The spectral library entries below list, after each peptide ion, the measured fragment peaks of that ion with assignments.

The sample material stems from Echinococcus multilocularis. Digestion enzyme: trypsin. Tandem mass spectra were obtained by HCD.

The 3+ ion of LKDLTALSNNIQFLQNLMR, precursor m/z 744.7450
{159.091, 13}
{171.113, 14}
{173.128, 10}
{175.119, 35} y1
{185.165, 9}
{199.181, 52}
{201.123, 23}
{202.083, 9}
{216.098, 44}
{227.176, 38}
{228.134, 13}
{242.150, 13}
{296.198, 9}
{302.632, 10}
{306.159, 10} y2
{307.142, 10}
{311.172, 13}
{329.181, 28}
{339.165, 10}
{382.209, 12}
{424.257, 11}
{442.268, 17}
{516.271, 10}
{533.286, 18} y4
{547.323, 14}
{642.376, 9} b6
{660.410, 10}
{661.344, 35} y5
{747.436, 23}
{755.465, 11} b7
{774.428, 35} y6
{834.467, 88}
{921.497, 66} y7
{933.536, 100}
{947.540, 17}
{1032.531, 19} y8-NH3
{1046.622, 40}
{1049.557, 66} y8
{1070.583, 20} b10
{1261.711, 31}
Est. probability: 99%

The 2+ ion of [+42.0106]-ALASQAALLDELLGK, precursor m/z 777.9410
{120.081, 17}
{129.102, 17} y1-H2O
{130.087, 5} y1-NH3
{136.076, 18}
{147.112, 8} y1
{157.133, 5} internal LA-CO
{159.077, 6} internal AS
{185.129, 8} internal LA
{186.124, 6} y2-H2O
{204.134, 32} y2
{215.139, 10} internal EL-CO
{216.098, 11} internal SQ
{227.139, 100} b2
{243.133, 9} internal EL
{245.077, 5} internal DE
{254.149, 7}
{269.124, 7} internal ASQ-H2O
{287.135, 11} internal ASQ
{297.119, 8}
{298.176, 55} b3
{302.657, 9}
{317.218, 20} y3
{358.164, 17}
{367.196, 13} b4-H2O
{385.207, 14} b4
{428.288, 6}
{430.302, 11} y4
{471.248, 16} internal LLDE
{495.257, 5} b5-H2O
{513.267, 7} b5
{542.285, 8}
{559.343, 9} y5
{584.305, 37} b6
{655.349, 20} b7
{674.372, 16} y6
{787.455, 19} y7
{900.543, 15} y8
{971.581, 21} y9
{1042.611, 16} y10
{1257.711, 8} y12
Est. probability: 99%

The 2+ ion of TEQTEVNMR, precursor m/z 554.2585
{84.045, 49} E-H2O immonium
{84.081, 26}
{86.097, 50}
{101.071, 71} Q immonium
{102.055, 33} E immonium
{110.071, 33}
{120.081, 24}
{129.066, 17}
{129.102, 35}
{136.075, 22}
{140.070, 24}
{168.066, 20}
{175.119, 89} y1
{183.149, 30}
{185.091, 25}
{191.117, 58}
{203.102, 100} a2
{211.144, 15}
{212.103, 17}
{213.087, 14} b2-H2O
{219.113, 39}
{231.097, 45} b2
{302.638, 30}
{409.193, 36}
{420.200, 37} y3
{430.207, 38} y7-H2O(2+)
{456.293, 20}
{483.285, 41}
{505.297, 50}
{514.301, 30}
{519.268, 50} y4
{524.933, 14}
{526.937, 14}
{648.312, 32} y5
{720.328, 28}
{749.361, 68} y6
{817.372, 31}
{859.406, 15} y7-H2O
{860.381, 21}
{877.417, 45} y7
Est. probability: 99%

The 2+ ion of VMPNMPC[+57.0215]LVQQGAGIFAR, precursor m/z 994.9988
{147.113, 4}
{155.118, 9}
{167.082, 5}
{175.119, 9} y1
{184.108, 7} internal PN-CO
{203.121, 10} a2
{212.103, 100} internal PN
{229.130, 11} y2-NH3
{246.157, 5} y2
{258.090, 11} internal PC[+57.0215]
{302.642, 12}
{315.147, 5}
{343.143, 35} internal MPN
{371.175, 12} internal PC[+57.0215]L
{393.224, 10} y3
{442.213, 6} b4
{470.246, 9} internal PC[+57.0215]LV
{563.333, 8} y5
{573.257, 5} b5
{583.194, 4}
{634.367, 4} y6
{691.388, 22} y7
{708.877, 19} y13(2+)
{709.368, 6}
{713.313, 4} internal PNMPC[+57.0215]L
{774.391, 5} y14(2+)
{812.381, 4}
{819.447, 16} y8
{879.938, 5} y16(2+)
{930.475, 8} y9-NH3
{947.507, 38} y9
{1046.573, 27} y10
{1047.563, 8}
{1159.646, 12} y11
{1160.664, 4}
{1319.685, 9} y12
{1416.740, 82} y13
{1418.763, 7}
{1547.767, 6} y14
{1758.849, 4} y16
Est. probability: 99%

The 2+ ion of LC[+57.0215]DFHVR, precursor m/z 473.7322
{70.066, 15}
{72.082, 23} V immonium
{84.045, 4}
{84.082, 17}
{86.097, 100} L/I immonium
{101.071, 4}
{110.071, 11} H immonium
{120.081, 8} F immonium
{129.102, 60}
{130.086, 4}
{131.118, 29}
{133.043, 8} C(cam) immonium
{136.076, 7}
{147.113, 3}
{157.133, 9}
{158.093, 4} y1-NH3
{175.119, 28} y1
{185.165, 6}
{187.144, 21}
{201.124, 5}
{215.139, 4}
{215.961, 15}
{228.171, 5}
{246.128, 3} a2
{246.157, 7}
{257.096, 5}
{274.122, 5} b2
{274.188, 9} y2
{276.065, 6} internal C[+57.0215]D
{302.667, 5}
{400.163, 4} internal DFH
{408.677, 4} y6-NH3(2+)
{411.247, 10} y3
{417.192, 8} y6(2+)
{558.315, 22} y4
{605.310, 11}
{673.342, 24} y5
{718.384, 15}
{732.405, 7}
{833.373, 16} y6
Est. probability: 99%